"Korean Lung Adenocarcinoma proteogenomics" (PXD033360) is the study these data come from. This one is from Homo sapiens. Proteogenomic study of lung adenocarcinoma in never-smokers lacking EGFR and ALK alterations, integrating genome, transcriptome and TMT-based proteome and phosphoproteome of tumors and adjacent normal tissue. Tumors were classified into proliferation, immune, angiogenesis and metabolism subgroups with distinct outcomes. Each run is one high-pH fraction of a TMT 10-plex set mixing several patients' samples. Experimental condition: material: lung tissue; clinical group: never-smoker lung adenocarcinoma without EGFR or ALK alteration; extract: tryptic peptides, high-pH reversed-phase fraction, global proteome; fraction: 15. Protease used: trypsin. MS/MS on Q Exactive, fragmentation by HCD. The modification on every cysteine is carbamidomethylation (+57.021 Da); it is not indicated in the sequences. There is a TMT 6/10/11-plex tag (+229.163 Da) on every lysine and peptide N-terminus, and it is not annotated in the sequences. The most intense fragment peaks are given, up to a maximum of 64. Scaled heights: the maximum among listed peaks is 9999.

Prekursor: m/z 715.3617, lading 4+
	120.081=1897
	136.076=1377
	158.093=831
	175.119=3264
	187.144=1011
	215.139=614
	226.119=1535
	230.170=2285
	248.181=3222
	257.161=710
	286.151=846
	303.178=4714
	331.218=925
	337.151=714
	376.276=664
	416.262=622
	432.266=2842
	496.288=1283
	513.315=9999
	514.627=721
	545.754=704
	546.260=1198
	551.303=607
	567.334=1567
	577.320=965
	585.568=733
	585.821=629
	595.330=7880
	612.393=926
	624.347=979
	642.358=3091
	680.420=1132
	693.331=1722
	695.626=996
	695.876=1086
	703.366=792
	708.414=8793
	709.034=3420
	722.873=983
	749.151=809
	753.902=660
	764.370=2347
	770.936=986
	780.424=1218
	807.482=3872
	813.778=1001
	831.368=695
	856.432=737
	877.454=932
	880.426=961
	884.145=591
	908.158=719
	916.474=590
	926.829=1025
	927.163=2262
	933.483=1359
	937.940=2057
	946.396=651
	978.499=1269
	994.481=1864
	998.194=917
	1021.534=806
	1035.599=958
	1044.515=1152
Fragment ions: [(175.119, "y1 +R"), (416.262, "y3 +QI"), (513.315, "y4 +P"), (257.161, "y4(2+)"), (642.358, "y5 +E"), (331.218, "b1 +T"), (432.266, "b2 +T"), (595.330, "b3 +Y"), (708.414, "b4 +L"), (807.482, "b5 +V"), (1035.599, "b7 +LD"), (753.902, "b11(2+)"), (933.483, "b14(2+) +MLD"), (158.093, "y1-17"), (496.288, "y4-17"), (624.347, "y5-18"), (1044.515, "y9-64"), (545.754, "y9-18(2+)"), (577.320, "b3-18"), (567.334, "a3"), (680.420, "a4"), (226.119, "internal PQ"), (120.081, "imm(F)"), (136.076, "imm(Y)"), (230.170, "tag ion")]
Proposed peptides:
#1 TTYLVLDEADRMLDM[+15.9949]GFEPQIR (0.95)
Error: -0.6 ppm
Intensity explained: 56%
Backbone bonds with an ion: 12 of 21
Species: Homo sapiens
Precursor neutral mass: 2857.418 Da
Stretches of unproven order: L6-D7, E8-R11, M12-D14, M15-F17, Q20-I21